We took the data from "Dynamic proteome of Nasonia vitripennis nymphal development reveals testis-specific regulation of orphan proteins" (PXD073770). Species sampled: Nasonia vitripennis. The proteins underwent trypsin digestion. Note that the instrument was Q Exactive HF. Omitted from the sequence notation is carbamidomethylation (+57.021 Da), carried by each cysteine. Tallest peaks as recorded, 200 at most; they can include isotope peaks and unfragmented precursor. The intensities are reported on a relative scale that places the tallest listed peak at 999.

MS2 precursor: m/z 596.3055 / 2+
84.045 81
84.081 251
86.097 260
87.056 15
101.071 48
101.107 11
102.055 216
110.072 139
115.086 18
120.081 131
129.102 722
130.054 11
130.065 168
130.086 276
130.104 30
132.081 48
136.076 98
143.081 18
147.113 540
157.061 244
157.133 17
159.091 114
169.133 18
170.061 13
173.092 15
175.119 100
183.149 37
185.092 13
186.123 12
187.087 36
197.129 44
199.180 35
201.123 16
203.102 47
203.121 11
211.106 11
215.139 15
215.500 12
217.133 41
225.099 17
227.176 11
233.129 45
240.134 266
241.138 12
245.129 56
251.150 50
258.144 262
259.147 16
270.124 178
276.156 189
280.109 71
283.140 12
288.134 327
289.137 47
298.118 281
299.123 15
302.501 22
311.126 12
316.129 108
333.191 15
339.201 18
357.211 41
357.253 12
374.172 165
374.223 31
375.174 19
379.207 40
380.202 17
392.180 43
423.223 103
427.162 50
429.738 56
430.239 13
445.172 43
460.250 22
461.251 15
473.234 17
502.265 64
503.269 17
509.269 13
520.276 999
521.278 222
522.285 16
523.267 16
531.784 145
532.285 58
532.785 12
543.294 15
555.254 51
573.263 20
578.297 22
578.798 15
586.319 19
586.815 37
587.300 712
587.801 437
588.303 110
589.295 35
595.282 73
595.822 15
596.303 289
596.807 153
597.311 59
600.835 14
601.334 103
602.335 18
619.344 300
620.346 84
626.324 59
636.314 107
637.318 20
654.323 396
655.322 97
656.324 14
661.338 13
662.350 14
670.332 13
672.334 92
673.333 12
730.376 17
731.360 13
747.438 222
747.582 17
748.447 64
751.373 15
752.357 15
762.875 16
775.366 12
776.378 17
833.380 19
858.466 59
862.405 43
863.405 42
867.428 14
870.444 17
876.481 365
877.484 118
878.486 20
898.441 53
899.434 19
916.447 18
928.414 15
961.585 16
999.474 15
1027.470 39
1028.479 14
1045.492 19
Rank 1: EWEKVPFEK
ID confidence: confident, 99%
Matched intensity: 75%
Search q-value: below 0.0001
Taxon: Nasonia vitripennis
Neutral mass: 1190.596 Da
Identified fragments:
ion	m/z
y_4	520.276
y_1-H2O	129.102
parent-H2O++	587.300
y_1	147.113
parent-H2O++ iso1	587.801
b_5-H2O	654.323
y_7	876.481
a_2	288.134
y_5	619.344
parent++	596.303
b_2-H2O	298.118
y_1-NH3	130.086
y_2-H2O	258.144
Imm-K-NH3	84.081
y_4 iso1	521.278
y_6	747.438
a_1	102.055
y_2	276.156
internal PFE	374.172
parent++ iso1	596.807
y_8++	531.784
Imm-F	120.081
y_7 iso1	877.484
Imm-W	159.091
parent-H2O++ iso2	588.303
b_2	316.129
y_3	423.223
y_5-H2O	601.334
b_5-H2O iso1	655.322
b_5	672.334
y_5 iso1	620.346
Imm-E-H2O	84.045
y_6 iso1	748.447
y_4-H2O	502.265
parent++ iso2	597.311
y_7-H2O	858.466
y_8++ iso1	532.285
internal PF	245.129
y_7-H2O++	429.738
b_7-H2O	898.441
b_4-H2O	555.254
b_3-H2O	427.162
a_2 iso1	289.137
internal VP	197.129
b_3	445.172
internal EKV	357.211
internal PF-CO	217.133
y_6++	374.223
b_4	573.263
y_7 iso2	878.486
b_8	1045.492
internal PFE iso1	375.174
b_7	916.447
internal VP-CO	169.133
internal EKV-H2O	339.201
y_5-H2O iso1	602.335
y_4-H2O iso1	503.269
y_8-NH3++	523.267
y_4 iso2	522.285
y_2-H2O iso1	259.147
internal WEKV	543.294
b_2-H2O iso1	299.123
b_6-H2O	751.373
b_6-NH3	752.357
b_5-H2O iso2	656.324
y_7-H2O++ iso1	430.239
b_5 iso1	673.333
y_8++ iso2	532.785
Imm-K	101.107